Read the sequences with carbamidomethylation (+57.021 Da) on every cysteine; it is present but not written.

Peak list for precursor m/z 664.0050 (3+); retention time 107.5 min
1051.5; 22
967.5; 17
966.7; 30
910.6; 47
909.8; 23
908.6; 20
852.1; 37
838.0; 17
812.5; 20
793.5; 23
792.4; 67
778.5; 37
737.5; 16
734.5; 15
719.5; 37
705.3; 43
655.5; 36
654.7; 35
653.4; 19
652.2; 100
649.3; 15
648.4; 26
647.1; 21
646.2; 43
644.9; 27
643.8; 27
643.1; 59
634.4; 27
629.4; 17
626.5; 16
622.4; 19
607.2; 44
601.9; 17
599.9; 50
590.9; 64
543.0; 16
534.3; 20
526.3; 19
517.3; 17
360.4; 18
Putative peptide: SPVFSHLSETLSGMQTIR
Certainty: 90%
Also possible: none close
Modified residues: none
Chemical formula: C86H140N24O28S
Calculated monoisotopic mass: 1988.9990 Da
Explained intensity: 40%
Bond coverage: 7 of 17
Source protein: ATP-binding cassette sub-family C member 9 (A0A8W8JNZ9)
Protein positions: 1363-1380
Precursor neutral mass: 1988.993 Da
Peak labels:
792.4	y7
590.9	b11-H2O++
643.1	b12++
599.9	b11++
705.3	y6
852.1	b16++
655.5	b6
634.4	b12-H2O++
648.4	y5
793.5	y7 isotope
908.6	b17++
534.3	b10-H2O++
517.3	y4

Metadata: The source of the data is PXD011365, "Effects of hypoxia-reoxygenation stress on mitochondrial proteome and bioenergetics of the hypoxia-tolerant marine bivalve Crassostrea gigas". The sample was sourced from Magallana gigas. The proteins underwent trypsin digestion. Peptide fragmentation: CID. The fragment scans are low resolution (about ±0.5 m/z).